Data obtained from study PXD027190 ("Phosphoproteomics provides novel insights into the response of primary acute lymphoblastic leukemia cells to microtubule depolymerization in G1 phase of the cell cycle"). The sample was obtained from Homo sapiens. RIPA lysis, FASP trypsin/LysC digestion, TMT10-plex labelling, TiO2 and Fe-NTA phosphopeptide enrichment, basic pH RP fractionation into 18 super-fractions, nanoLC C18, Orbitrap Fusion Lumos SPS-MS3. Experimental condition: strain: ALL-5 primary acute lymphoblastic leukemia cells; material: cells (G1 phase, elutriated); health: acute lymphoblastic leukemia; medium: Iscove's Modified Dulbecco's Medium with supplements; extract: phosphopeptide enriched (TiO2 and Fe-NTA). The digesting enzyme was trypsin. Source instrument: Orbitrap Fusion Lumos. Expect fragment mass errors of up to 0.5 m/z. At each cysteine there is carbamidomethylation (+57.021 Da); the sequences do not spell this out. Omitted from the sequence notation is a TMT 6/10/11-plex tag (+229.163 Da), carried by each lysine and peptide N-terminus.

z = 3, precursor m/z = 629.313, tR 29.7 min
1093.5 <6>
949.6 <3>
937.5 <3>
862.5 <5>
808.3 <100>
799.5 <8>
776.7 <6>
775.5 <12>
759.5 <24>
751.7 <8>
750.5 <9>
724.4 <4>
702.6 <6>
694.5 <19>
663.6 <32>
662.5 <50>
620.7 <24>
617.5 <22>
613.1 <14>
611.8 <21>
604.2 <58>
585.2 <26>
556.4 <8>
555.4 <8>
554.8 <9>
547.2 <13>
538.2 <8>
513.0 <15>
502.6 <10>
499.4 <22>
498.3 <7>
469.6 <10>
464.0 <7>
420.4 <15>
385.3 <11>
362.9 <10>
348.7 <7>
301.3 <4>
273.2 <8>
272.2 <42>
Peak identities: [(272.2, "y2"), (301.3, "b1"), (385.3, "y3"), (420.4, "b7-H3PO4++"), (464.0, "b8-H3PO4++"), (469.6, "b7++"), (499.4, "y4"), (513.0, "b8++"), (547.2, "b9-H2O++"), (604.2, "b10-H2O++"), (613.1, "b10++"), (662.5, "y5"), (694.5, "b11++"), (702.6, "b12-H3PO4++"), (724.4, "b6-H3PO4"), (775.5, "y6"), (808.3, "b13++"), (862.5, "y7"), (937.5, "b7"), (949.6, "y8"), (1093.5, "b9-H2O")]
Plausible peptides:
#1 APSAS[+79.9663]VDSSLYNLPR (0.65)
#2 APS[+79.9663]ASVDSSLYNLPR (0.30)
Organism: Homo sapiens
Neutral mass: 1884.917 Da